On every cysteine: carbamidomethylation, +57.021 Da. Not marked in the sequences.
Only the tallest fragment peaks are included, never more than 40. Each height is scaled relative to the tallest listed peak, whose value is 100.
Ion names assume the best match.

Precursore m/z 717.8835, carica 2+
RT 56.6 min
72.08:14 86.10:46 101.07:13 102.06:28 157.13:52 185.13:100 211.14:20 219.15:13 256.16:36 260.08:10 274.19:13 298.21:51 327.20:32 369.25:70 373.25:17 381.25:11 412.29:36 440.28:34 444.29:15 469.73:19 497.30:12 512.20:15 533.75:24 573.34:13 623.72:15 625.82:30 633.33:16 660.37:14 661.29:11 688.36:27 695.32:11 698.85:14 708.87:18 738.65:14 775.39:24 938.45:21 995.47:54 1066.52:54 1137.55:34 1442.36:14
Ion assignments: y2 +VR = 274.19, y3 +V = 373.25, y4 +A = 444.29, y5 +E = 573.34, y6 +D = 688.36, y7 +S = 775.39, y8 +Y = 938.45, y8++ = 469.73, y9 +G = 995.47, y10 +A = 1066.52, y11 +A = 1137.55, y12++ +L = 625.82, b2 +AI = 185.13, b3 +L = 298.21, b4 +A = 369.25, b5 +A = 440.28, b6 +G = 497.30, b7 +Y = 660.37, a2 = 157.13, a5 = 412.29, prec-H2O++ = 708.87, internal LAA = 256.16, immonium V = 72.08, immonium L/I = 86.10, immonium E = 102.06
Putative peptide: AILAAGYSDEAVVR - 0.99
PTMs: none
Calculated monoisotopic mass: 1433.7514 Da
Error: +0.7 ppm
Matched intensity: 78%
Bond coverage: 11 of 13
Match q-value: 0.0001
Protein match: 3-phosphoshikimate 1-carboxyvinyltransferase (aroA, I3R4C5)
Organism: Haloferax mediterranei
Precursor neutral mass: 1433.752 Da
Order taken from the database: A1-I2, V13-R14

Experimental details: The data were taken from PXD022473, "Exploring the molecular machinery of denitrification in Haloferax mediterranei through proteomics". Sample from Haloferax mediterranei ATCC 33500. Membrane pellet solubilised with Triton X-100, enriched by DEAE-Sepharose then Q-Sepharose; TCA precipitation, reduction, alkylation, trypsin in-solution digestion, C18 desalting; Agilent 1290 LC with AdvanceBio peptide mapping column, 6550 QTOF, positive ESI, Auto MS/MS top 20. Cleavage enzyme: trypsin. Note that fragmentation was by CID.